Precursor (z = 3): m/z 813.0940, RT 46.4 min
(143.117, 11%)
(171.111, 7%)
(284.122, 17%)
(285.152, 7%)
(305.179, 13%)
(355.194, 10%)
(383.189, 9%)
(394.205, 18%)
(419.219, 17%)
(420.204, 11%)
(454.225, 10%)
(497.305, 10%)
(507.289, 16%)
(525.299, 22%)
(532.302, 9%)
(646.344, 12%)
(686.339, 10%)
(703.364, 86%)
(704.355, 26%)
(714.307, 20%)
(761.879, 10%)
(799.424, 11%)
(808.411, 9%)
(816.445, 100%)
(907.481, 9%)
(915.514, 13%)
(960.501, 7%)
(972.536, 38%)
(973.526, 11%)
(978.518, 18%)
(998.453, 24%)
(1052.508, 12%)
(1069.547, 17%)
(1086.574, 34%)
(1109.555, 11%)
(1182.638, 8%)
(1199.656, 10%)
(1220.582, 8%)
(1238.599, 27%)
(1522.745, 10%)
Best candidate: GLSGPLPADVAMELNGVLGNLNGTK (prob. 0.99)
Elemental formula: C105H177N29O35S
Bond coverage: 16 of 24
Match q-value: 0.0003
Source protein: SUPPRESSOR-OF-WHITE-APRICOT/SURP RNA-binding domain containing protein 1 (SWAP1, O49570)
Protein positions: 262-286
Neutral mass: 2436.260 Da
Stretches of unproven order: G1-L2, S3-L6, P7-D9, G23-K25
Interpreted peaks:
(143.117, 11%) <a2>
(171.111, 7%) <b2>
(284.122, 17%) <int(PAD)>
(285.152, 7%) <int(LNG)>
(305.179, 13%) <y3>
(355.194, 10%) <int(LSGP)>
(383.189, 9%) <int(PADV)>
(394.205, 18%) <b5-H2O>
(419.219, 17%) <y4>
(420.204, 11%) <unknown>
(454.225, 10%) <int(PADVA)>
(497.305, 10%) <a6>
(507.289, 16%) <b6-H2O>
(525.299, 22%) <b6>
(532.302, 9%) <y5>
(646.344, 12%) <y6>
(686.339, 10%) <y7-NH3>
(703.364, 86%) <y7>
(704.355, 26%) <unknown>
(714.307, 20%) <unknown>
(761.879, 10%) <unknown>
(799.424, 11%) <y8-NH3>
(808.411, 9%) <b9>
(816.445, 100%) <y8>
(907.481, 9%) <b10>
(915.514, 13%) <y9>
(960.501, 7%) <b11-H2O>
(972.536, 38%) <y10>
(973.526, 11%) <unknown>
(978.518, 18%) <b11>
(998.453, 24%) <unknown>
(1052.508, 12%) <unknown>
(1069.547, 17%) <y11-NH3>
(1086.574, 34%) <y11>
(1109.555, 11%) <b12>
(1182.638, 8%) <y12-NH3>
(1199.656, 10%) <y12>
(1220.582, 8%) <b13-H2O>
(1238.599, 27%) <b13>
(1522.745, 10%) <b16>

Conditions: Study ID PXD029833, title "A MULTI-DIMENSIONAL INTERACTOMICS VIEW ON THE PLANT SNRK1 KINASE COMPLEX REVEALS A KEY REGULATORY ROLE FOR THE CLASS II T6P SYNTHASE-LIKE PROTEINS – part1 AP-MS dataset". The sample comes from Arabidopsis thaliana. Digestion: trypsin.